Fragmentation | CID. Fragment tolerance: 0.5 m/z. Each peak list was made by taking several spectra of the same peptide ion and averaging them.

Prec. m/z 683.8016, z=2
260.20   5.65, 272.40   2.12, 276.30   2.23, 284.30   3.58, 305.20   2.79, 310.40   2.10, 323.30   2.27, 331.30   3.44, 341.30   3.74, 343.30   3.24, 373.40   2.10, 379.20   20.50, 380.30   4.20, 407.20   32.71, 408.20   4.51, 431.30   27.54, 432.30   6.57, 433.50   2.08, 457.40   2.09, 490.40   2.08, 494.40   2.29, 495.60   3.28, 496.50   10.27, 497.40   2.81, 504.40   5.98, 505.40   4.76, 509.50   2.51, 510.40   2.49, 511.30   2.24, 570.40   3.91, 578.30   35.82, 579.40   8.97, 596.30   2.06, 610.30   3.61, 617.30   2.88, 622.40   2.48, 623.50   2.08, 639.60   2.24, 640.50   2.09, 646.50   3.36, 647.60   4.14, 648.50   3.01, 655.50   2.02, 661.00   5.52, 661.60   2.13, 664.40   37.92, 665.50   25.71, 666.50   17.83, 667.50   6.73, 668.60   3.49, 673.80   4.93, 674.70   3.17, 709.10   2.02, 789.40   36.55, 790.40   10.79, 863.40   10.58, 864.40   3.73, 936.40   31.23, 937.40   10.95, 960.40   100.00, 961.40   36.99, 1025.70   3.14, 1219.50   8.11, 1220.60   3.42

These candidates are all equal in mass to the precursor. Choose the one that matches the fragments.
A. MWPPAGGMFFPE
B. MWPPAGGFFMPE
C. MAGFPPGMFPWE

Choose C, MAGFPPGMFPWE. The counts of b and y ions that match are 2 for A, 2 for B and 11 for C.

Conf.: high, 99%
Annotated peaks: 260.20: b_3 | 379.20: a_4 | 407.20: b_4 | 408.20: b_4+i | 431.30: y_3 | 432.30: y_3+i | 504.40: b_5 | 578.30: y_4 | 579.40: y_4+i | 789.40: b_8 | 790.40: b_8+i | 863.40: y_7 | 864.40: y_7+i | 936.40: b_9 | 937.40: b_9+i | 960.40: y_8 | 961.40: y_8+i | 1219.50: b_11 | 1220.60: b_11+i